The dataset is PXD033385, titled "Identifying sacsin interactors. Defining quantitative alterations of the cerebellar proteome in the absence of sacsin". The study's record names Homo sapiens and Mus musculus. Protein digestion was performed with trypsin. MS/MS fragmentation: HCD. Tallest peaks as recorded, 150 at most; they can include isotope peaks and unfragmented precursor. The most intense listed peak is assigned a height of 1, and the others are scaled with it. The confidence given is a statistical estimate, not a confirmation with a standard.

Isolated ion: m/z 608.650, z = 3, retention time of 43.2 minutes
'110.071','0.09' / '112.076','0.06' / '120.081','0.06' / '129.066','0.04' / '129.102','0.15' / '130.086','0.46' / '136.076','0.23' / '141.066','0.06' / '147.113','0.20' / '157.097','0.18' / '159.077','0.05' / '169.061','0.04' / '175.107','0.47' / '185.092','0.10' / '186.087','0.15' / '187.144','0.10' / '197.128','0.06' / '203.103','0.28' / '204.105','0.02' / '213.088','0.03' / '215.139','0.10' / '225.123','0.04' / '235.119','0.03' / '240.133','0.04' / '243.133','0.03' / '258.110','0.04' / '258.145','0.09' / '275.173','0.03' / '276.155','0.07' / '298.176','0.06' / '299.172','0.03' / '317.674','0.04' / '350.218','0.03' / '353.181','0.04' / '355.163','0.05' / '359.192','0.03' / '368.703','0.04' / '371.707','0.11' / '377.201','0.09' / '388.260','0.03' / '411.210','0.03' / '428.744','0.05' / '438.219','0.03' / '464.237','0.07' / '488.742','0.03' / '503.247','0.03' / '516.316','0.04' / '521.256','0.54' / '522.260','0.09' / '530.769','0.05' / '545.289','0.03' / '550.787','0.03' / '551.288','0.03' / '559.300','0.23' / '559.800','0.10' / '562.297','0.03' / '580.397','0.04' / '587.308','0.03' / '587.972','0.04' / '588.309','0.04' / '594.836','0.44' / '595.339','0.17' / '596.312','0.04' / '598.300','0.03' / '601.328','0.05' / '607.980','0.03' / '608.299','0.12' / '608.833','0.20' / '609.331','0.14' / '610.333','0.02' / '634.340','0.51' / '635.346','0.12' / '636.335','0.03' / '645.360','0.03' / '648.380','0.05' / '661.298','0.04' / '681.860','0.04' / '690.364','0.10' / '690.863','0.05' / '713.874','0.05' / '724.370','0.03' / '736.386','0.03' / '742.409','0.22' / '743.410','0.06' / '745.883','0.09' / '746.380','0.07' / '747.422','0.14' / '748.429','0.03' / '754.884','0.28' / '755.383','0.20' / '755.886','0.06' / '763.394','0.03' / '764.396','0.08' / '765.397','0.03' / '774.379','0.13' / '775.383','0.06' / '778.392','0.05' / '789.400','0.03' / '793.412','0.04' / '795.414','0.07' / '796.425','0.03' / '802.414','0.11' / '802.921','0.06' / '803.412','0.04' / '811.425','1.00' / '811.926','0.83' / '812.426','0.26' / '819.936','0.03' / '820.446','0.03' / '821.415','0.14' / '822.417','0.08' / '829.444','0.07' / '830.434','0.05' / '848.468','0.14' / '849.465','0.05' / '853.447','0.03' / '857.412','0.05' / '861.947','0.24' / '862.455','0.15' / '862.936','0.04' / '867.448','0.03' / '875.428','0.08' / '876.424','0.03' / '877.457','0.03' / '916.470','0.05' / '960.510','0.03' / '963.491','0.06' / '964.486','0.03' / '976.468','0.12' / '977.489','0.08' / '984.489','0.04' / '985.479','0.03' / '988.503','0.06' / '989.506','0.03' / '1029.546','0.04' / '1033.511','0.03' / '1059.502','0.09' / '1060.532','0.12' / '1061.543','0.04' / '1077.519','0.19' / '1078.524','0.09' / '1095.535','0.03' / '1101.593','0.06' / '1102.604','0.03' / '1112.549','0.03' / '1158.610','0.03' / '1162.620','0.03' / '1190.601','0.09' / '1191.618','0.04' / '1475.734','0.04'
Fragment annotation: 147.113 y1; 276.155 y2; 377.201 y3; 464.237 y4; 521.256 y5; 634.340 y6; 317.674 y6²⁺; 747.422 y7; 848.468 y8; 963.491 y9; 690.364 y12²⁺; 754.884 y13²⁺; 811.425 y14²⁺; 861.947 y15²⁺; 203.103 b2; 601.328 b5; 764.396 b6; 976.468 b8; 488.742 b8²⁺; 1077.519 b9; 1190.601 b10; 724.370 b13²⁺; 129.102 y1-H2O; 130.086 y1-NH3; 258.145 y2-H2O; 359.192 y3-H2O; 503.247 y5-H2O; 745.883 y13-H2O²⁺; 802.414 y14-H2O²⁺; 853.447 y15-NH3²⁺; 185.092 b2-H2O; 298.176 b3-H2O; 1059.502 b9-H2O; 175.107 a2; 187.144 int TL-CO; 197.128 int TL-H2O; 213.088 int PD; 215.139 int TL; 225.123 int LE-H2O; 243.133 int LE; 562.297 int LERY; 136.076 imm(Y); 204.105 b2+i; 522.260 y5+i; 635.346 y6+i; 690.863 y12²⁺+i; 746.380 y13-H2O²⁺+i; 748.429 y7+i; 755.383 y13²⁺+i; 755.886 y13²⁺+2i; 765.397 b6+i; 802.921 y14-H2O²⁺+i; 811.926 y14²⁺+i; 812.426 y14²⁺+2i; 849.465 y8+i; 862.455 y15²⁺+i; 964.486 y9+i; 1078.524 b9+i
Suggested sequence: TTLERYPDTLLGSTEK
Confidence: near certain
PTMs: none; Elemental formula: C79H130N20O29; Theoretical neutral mass: 1822.9313 Da; Intensity explained: 61%; Cleavages seen: 15 of 15; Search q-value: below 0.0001; Measured neutral mass: 1822.928 Da; Stretches of unproven order: none